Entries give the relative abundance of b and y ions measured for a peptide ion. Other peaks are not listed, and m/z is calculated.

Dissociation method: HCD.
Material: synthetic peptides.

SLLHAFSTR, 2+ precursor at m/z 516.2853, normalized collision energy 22
175.12; 37 = y(1) | 201.12; 316 = b(2) | 314.21; 119 = b(3) | 359.69; 984 = y(6)^2+ | 363.20; 97 = y(3) |
416.23; 999 = y(7)^2+ | 451.27; 316 = b(4) | 472.77; 82 = y(8)^2+ | 510.27; 368 = y(4) | 522.30; 245 = b(5) |
581.30; 627 = y(5) | 669.37; 56 = b(6) | 718.36; 537 = y(6) | 756.40; 24 = b(7) | 831.45; 200 = y(7)

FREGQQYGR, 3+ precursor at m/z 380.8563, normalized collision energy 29
175.12; 221 = y(1) | 198.11; 42 = y(3)^2+ | 217.11; 30 = b(3)^2+ | 232.14; 748 = y(2) | 245.62; 67 = b(4)^2+ |
304.18; 183 = b(2) | 309.65; 243 = b(5)^2+ | 395.20; 999 = y(3) | 433.22; 79 = b(3) | 490.24; 300 = b(4) |
497.25; 86 = y(8)^2+ | 523.26; 410 = y(4) | 618.30; 393 = b(5) | 746.36; 109 = b(6)

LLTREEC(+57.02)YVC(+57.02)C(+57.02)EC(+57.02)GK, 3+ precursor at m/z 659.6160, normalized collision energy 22
147.11; 11 = y(1) | 204.13; 57 = y(2) | 227.18; 107 = b(2) | 327.12; 25 = y(5)^2+ | 364.16; 59 = y(3) |
371.71; 17 = b(6)^2+ | 407.14; 223 = y(6)^2+ | 451.72; 131 = b(7)^2+ | 456.67; 118 = y(7)^2+ | 484.32; 13 = b(4) |
493.21; 68 = y(4) | 533.26; 258 = b(8)^2+ | 538.20; 39 = y(8)^2+ | 582.79; 128 = b(9)^2+ | 613.37; 11 = b(5) |
618.22; 30 = y(9)^2+ | 653.24; 249 = y(5) | 662.80; 32 = b(10)^2+ | 742.41; 48 = b(6) | 807.34; 18 = b(12)^2+ |
813.27; 999 = y(6) | 825.31; 16 = y(12)^2+ | 875.84; 519 = y(13)^2+ | 887.36; 8 = b(13)^2+ | 902.44; 193 = b(7) |
912.34; 272 = y(7) | 932.38; 87 = y(14)^2+ | 1065.50; 350 = b(8) | 1075.40; 59 = y(8) | 1164.57; 165 = b(9) |
1235.43; 9 = y(9) | 1324.60; 13 = b(10)

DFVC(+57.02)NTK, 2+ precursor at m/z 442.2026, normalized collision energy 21
147.11; 15 = y(1) | 248.16; 20 = y(2) | 261.62; 2 = y(4)^2+ | 263.10; 480 = b(2) | 311.15; 94 = y(5)^2+ |
362.17; 39 = b(3) | 362.20; 35 = y(3) | 384.69; 68 = y(6)^2+ | 522.23; 572 = y(4) | 621.30; 999 = y(5) |
737.29; 3 = b(6) | 768.37; 7 = y(6)

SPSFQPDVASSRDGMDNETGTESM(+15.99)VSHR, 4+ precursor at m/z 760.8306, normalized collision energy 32
175.12; 467 = y(1) | 185.09; 999 = b(2) | 272.12; 417 = b(3) | 366.68; 155 = y(6)^2+ | 399.21; 592 = y(3) |
419.19; 232 = b(4) | 481.72; 108 = y(8)^2+ | 498.28; 384 = y(4) | 510.23; 307 = y(9)^2+ | 547.25; 642 = b(5) |
560.76; 211 = y(10)^2+ | 645.31; 262 = y(5) | 716.33; 95 = b(14)^2+ | 732.35; 692 = y(6) | 759.33; 146 = b(7) |
832.02; 414 = y(23)^3+ | 839.36; 176 = b(16)^2+ | 858.40; 138 = b(8) | 861.39; 407 = y(7) | 896.38; 210 = b(17)^2+ |
962.44; 217 = y(8) | 1019.46; 536 = y(9) | 1091.96; 199 = y(20)^2+ | 1120.51; 240 = y(10) | 1247.53; 470 = y(23)^2+

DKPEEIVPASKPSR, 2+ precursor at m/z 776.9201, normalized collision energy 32
175.12; 24 = y(1) | 244.13; 55 = b(2) | 341.18; 11 = b(3) | 359.20; 74 = y(3) | 421.25; 16 = y(8)^2+ |
470.22; 36 = b(4) | 487.30; 20 = y(4) | 542.31; 16 = y(10)^2+ | 574.33; 20 = y(5) | 599.27; 30 = b(5) |
606.83; 19 = y(11)^2+ | 645.37; 16 = y(6) | 646.35; 28 = b(12)^2+ | 655.36; 478 = y(12)^2+ | 712.35; 53 = b(6) |
719.41; 112 = y(13)^2+ | 742.42; 999 = y(7) | 811.42; 91 = b(7) | 841.49; 317 = y(8) | 954.57; 178 = y(9) |
1083.62; 166 = y(10) | 1194.64; 14 = b(11) | 1212.66; 94 = y(11) | 1309.71; 300 = y(12)

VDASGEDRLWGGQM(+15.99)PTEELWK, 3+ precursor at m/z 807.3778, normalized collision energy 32
147.11; 270 = y(1) | 215.10; 999 = b(2) | 286.14; 242 = b(3) | 333.19; 444 = y(2) | 373.17; 86 = b(4) |
446.28; 164 = y(3) | 451.73; 130 = y(7)^2+ | 525.25; 102 = y(8)^2+ | 575.32; 169 = y(4) | 686.32; 84 = b(13)^2+ |
704.36; 107 = y(5) | 805.41; 119 = y(6) | 830.36; 59 = b(8) | 873.94; 125 = y(14)^2+ | 902.46; 908 = y(7) |
931.45; 128 = y(15)^2+ | 943.45; 144 = b(9) | 995.97; 82 = y(16)^2+ | 1024.48; 246 = y(17)^2+ | 1049.50; 111 = y(8) |
1068.00; 315 = y(18)^2+ | 1103.52; 332 = y(19)^2+ | 1129.53; 399 = b(10) | 1161.03; 269 = y(20)^2+ | 1234.58; 56 = y(10) |
1243.57; 116 = b(12) | 1291.60; 107 = y(11)

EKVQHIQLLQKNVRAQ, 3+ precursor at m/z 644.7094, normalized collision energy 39
147.08; 198 = y(1) | 218.11; 79 = y(2) | 258.14; 162 = b(2) | 311.67; 15 = b(5)^2+ | 357.21; 254 = b(3) |
358.21; 87 = y(6)^2+ | 374.21; 236 = y(3) | 422.24; 42 = y(7)^2+ | 432.24; 91 = b(7)^2+ | 473.28; 323 = y(4) |
478.79; 19 = y(8)^2+ | 485.27; 22 = b(4) | 488.78; 35 = b(8)^2+ | 587.33; 999 = y(5) | 599.36; 24 = y(10)^2+ |
609.35; 42 = b(10)^2+ | 622.33; 171 = b(5) | 655.90; 74 = y(11)^2+ | 673.40; 24 = b(11)^2+ | 715.42; 923 = y(6) |
724.43; 135 = y(12)^2+ | 735.41; 126 = b(6) | 779.96; 100 = b(13)^2+ | 837.99; 27 = y(14)^2+ | 843.48; 777 = y(7) |
863.47; 85 = b(7) | 956.56; 448 = y(8) | 976.56; 50 = b(8) | 1069.65; 282 = y(9) | 1089.64; 20 = b(9) |
1197.71; 427 = y(10) | 1310.79; 180 = y(11) | 1447.85; 39 = y(12)

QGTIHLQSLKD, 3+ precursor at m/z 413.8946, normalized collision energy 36
134.04; 333 = y(1) | 186.09; 16 = b(2) | 262.14; 999 = y(2) | 287.14; 20 = b(3) | 325.68; 39 = b(6)^2+ |
352.20; 194 = y(6)^2+ | 375.22; 151 = y(3) | 420.73; 303 = y(7)^2+ | 462.26; 281 = y(4) | 477.27; 109 = y(8)^2+ |
537.28; 52 = b(5) | 590.31; 115 = y(5) | 650.36; 213 = b(6) | 703.40; 211 = y(6) | 840.46; 106 = y(7)

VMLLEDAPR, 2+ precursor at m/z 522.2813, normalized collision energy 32
175.12; 86 = y(1) | 231.12; 648 = b(2) | 272.17; 80 = y(2) | 343.21; 286 = y(3) | 344.20; 197 = b(3) |
350.68; 15 = y(6)^2+ | 407.23; 12 = y(7)^2+ | 458.24; 235 = y(4) | 472.75; 13 = y(8)^2+ | 587.28; 608 = y(5) |
700.36; 716 = y(6) | 701.35; 159 = b(6) | 813.45; 999 = y(7) | 944.49; 243 = y(8)